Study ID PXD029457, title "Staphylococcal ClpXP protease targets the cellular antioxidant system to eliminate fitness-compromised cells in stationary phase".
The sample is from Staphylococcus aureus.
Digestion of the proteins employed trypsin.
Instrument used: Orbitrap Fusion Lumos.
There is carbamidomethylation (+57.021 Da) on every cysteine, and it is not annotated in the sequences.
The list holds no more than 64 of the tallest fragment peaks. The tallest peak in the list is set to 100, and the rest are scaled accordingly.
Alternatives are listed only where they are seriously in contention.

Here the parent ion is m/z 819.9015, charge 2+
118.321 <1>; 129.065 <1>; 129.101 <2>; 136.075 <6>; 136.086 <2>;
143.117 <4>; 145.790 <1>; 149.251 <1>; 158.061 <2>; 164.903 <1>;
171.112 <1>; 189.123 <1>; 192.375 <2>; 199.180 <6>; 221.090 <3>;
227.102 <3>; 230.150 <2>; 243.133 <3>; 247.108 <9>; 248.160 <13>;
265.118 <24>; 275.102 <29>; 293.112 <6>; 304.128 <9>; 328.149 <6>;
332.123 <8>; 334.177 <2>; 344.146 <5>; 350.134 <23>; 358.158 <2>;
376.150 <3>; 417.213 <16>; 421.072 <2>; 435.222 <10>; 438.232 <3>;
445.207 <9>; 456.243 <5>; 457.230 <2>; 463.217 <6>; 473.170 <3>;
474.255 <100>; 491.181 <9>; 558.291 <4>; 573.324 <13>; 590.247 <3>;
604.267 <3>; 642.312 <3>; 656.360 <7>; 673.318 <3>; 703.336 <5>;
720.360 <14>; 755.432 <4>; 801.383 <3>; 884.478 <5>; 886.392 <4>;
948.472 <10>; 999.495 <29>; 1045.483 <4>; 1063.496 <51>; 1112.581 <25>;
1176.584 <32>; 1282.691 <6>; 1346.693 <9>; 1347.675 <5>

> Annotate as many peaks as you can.
129.101 -> y1-H2O+, 136.075 -> imm(Y), 143.117 -> internal-GL-CO, 171.112 -> internal-GL, 221.090 -> internal-YG, 227.102 -> internal-PE, 230.150 -> y2-H2O+, 248.160 -> y2+, 265.118 -> a2+, 275.102 -> b2-H2O+, 293.112 -> b2+, 328.149 -> internal-PET, 332.123 -> b3-H2O+, 334.177 -> internal-YGL, 344.146 -> internal-DEV, 350.134 -> b3+, 358.158 -> internal-IDE, 376.150 -> internal-EVM[+15.9949], 435.222 -> a4+, 445.207 -> b4-H2O+, 456.243 -> y4-H2O+, 457.230 -> y4-NH3+, 463.217 -> b4+, 474.255 -> y4+, 491.181 -> internal-DEVM[+15.9949], 558.291 -> b5-H2O+, 573.324 -> y5+, 656.360 -> y6-CH4SO+, 673.318 -> b6-H2O+, 703.336 -> y6-NH3+, 720.360 -> y6+, 755.432 -> y7-CH4SO+, 948.472 -> y8+, 999.495 -> y9-CH4SO+, 1045.483 -> y9-H2O+, 1063.496 -> y9+, 1112.581 -> y10-CH4SO+, 1176.584 -> y10+, 1282.691 -> y12-CH4SO+, 1346.693 -> y12+

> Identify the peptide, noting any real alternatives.
EYGLIDEVM[+15.9949]VPETK
Estimated probability: 99%

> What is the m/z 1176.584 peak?
m/z 1176.584 represents y10+, namely the last 10 residues (IDEVMVPETK), charge 1+.

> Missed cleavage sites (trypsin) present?
None were missed.

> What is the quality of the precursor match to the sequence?
The error is +1.6 ppm relative to the theoretical m/z of 819.9002.

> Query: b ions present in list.
b2, b3 and b4.